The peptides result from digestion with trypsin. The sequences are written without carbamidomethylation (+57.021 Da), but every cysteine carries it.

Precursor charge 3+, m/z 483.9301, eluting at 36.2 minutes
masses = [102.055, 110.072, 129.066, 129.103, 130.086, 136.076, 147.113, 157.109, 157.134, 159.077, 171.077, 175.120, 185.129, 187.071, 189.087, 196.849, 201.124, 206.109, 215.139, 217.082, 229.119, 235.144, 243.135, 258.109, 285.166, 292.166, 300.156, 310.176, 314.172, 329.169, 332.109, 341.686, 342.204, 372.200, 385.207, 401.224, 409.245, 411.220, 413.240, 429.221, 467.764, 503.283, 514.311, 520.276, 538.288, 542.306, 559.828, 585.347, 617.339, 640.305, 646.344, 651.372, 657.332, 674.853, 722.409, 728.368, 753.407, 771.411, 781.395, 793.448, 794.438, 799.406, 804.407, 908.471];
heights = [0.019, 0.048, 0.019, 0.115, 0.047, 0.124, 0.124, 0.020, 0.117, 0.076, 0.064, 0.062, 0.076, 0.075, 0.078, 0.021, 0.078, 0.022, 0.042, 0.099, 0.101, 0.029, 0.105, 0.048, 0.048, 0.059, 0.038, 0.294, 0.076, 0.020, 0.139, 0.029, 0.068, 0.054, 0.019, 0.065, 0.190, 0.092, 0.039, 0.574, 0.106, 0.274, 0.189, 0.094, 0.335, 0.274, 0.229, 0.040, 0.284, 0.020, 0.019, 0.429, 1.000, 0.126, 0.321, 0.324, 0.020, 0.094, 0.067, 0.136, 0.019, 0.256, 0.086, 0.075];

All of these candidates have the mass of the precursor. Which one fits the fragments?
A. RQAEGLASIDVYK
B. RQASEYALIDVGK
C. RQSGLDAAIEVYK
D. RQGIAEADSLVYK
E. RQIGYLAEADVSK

C, RQSGLDAAIEVYK. For the b and y ions, the match counts are 4 for A, 2 for B, 16 for C, 4 for D and 2 for E.

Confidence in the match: very strong
Assigned peaks: 102.055 -> Imm-E | 129.103 -> y1-H2O | 130.086 -> y1-NH3 | 136.076 -> Imm-Y | 147.113 -> y1 | 157.134 -> int AI-CO | 159.077 -> int DA-CO | 185.129 -> int AI | 187.071 -> int DA | 201.124 -> int LD-CO | 206.109 -> b4-H2O^2 | 215.139 -> int IE-CO | 229.119 -> int LD | 243.135 -> int IE | 258.109 -> int DAA | 285.166 -> b2 | 292.166 -> y2-H2O | 300.156 -> int LDA | 310.176 -> y2 | 314.172 -> int AIE | 329.169 -> b6^2 | 342.204 -> int IEV | 372.200 -> b3 | 385.207 -> int AAIE | 401.224 -> a4 | 409.245 -> y3 | 413.240 -> int AIEV | 429.221 -> b4 | 514.311 -> a5 | 520.276 -> y4-H2O | 538.288 -> y4 | 542.306 -> b5 | 640.305 -> b6-NH3 | 651.372 -> y5 | 657.332 -> b6 | 722.409 -> y6 | 728.368 -> b7 | 771.411 -> a8 | 781.395 -> b8-H2O | 793.448 -> y7 | 799.406 -> b8 | 908.471 -> y8